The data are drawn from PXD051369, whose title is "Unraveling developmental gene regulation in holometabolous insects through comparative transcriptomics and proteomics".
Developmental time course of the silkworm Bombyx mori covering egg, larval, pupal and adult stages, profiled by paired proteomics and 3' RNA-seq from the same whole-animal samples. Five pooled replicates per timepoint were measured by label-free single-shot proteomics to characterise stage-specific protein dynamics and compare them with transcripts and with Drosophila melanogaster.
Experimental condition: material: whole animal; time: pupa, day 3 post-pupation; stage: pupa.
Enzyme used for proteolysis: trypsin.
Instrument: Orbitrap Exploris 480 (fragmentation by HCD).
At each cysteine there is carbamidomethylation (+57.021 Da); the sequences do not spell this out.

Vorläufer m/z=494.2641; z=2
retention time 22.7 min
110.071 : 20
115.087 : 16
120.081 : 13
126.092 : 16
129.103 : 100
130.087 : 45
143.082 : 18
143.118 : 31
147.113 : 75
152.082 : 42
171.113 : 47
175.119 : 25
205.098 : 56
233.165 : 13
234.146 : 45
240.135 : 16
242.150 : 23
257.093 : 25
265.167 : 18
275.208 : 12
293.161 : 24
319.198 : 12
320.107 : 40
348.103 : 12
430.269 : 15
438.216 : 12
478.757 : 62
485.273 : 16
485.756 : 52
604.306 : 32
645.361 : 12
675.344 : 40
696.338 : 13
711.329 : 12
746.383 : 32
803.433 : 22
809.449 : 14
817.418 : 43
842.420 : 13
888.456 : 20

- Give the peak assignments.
  175.119 [y1 +R]; 604.306 [y5]; 675.344 [y6 +A]; 746.383 [y7 +A]; 817.418 [y8 +A]; 888.456 [y9 +A]; 171.113 [b2 +VA]; 242.150 [b3 +A]; 143.118 [a2]; 485.756 [parent-17(2+)]

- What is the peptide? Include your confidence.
  VAAAAAETQR
Certainty: confident, 99%

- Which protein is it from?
  K Homology domain-containing protein (A0A8R1WJU1), residues 221 to 230 (shared; other genes: 2).

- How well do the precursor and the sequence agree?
  From the calculated m/z, 494.2645, an error of -0.9 ppm follows.